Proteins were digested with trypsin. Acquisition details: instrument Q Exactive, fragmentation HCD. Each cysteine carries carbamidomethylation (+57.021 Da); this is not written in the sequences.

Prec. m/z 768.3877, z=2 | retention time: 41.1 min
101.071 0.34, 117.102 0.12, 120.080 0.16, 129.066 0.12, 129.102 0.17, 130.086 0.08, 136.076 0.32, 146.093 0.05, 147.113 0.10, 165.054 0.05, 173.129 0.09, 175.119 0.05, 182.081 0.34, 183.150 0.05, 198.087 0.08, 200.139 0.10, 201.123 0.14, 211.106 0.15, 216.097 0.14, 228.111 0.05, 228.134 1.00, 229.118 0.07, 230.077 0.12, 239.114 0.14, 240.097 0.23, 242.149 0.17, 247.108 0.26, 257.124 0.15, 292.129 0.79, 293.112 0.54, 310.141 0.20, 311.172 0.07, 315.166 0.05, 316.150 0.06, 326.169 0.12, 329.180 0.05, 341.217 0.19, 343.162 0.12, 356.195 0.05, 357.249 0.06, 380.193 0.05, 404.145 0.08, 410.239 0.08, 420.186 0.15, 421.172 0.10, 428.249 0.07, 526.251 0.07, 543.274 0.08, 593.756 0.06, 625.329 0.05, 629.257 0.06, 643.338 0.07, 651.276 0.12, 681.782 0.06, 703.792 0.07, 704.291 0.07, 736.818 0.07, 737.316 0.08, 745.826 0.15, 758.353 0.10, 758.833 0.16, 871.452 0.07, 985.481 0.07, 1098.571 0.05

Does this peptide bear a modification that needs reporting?
No modifications to list.

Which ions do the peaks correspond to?
- b2, 228.134
- y2-H2O, 292.129
- y2-NH3, 293.112
- Imm-Q, 101.071
- y1, 182.081
- Imm-Y, 136.076
- y2, 310.141
- b3, 341.217
- b2-NH3, 211.106
- y3-H2O, 420.186
- int LDN, 343.162
- y3-NH3, 421.172
- a2, 200.139
- b4-H2O, 410.239
- b4, 428.249
- b9, 985.481
- b6, 643.338
- int QLS-H2O, 311.172
- b8, 871.452
- int SLD, 316.150
- b6-H2O, 625.329
- int QLS, 329.180
- int NLQ, 356.195
- b10, 1098.571

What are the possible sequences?
VQLSQSLDNLQQY
Confidence in the match: very strong, 99%

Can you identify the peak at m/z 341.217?
m/z 341.217 is identified as b3, representing the first 3 residues (VQL), charge 1+.

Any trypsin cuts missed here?
None present.

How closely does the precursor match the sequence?
The theoretical m/z is 768.3886, which gives an error of -1.2 ppm.